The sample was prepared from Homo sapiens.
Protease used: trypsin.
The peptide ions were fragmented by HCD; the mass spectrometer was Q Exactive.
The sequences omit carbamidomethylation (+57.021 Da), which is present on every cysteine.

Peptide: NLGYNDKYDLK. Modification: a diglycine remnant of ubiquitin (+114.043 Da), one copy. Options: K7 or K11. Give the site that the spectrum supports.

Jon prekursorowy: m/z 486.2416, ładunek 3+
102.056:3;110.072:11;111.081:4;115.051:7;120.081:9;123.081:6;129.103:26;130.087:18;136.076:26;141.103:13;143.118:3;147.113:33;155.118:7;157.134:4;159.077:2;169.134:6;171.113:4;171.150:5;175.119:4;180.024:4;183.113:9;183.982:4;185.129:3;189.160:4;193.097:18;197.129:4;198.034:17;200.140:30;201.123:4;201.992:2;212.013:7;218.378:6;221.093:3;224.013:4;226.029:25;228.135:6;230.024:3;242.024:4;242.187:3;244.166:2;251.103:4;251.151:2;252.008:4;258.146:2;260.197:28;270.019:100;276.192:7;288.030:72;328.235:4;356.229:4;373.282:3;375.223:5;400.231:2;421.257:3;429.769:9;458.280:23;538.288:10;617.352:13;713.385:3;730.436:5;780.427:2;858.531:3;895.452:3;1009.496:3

A modification at K7 accounts for y1 at 147.113, y2 at 260.197 and y4 at 538.288, whereas one at K11 does not. K7 is the site: NLGYNDK[GG]YDLK.

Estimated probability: 99%
Peak assignments: {"129.103": "y1-H2O", "130.087": "y1-NH3", "136.076": "imm Y", "147.113": "y1", "200.140": "a2", "228.135": "b2", "242.187": "y2-H2O", "260.197": "y2", "375.223": "y3", "538.288": "y4", "780.427": "y5", "895.452": "y6", "1009.496": "y7"}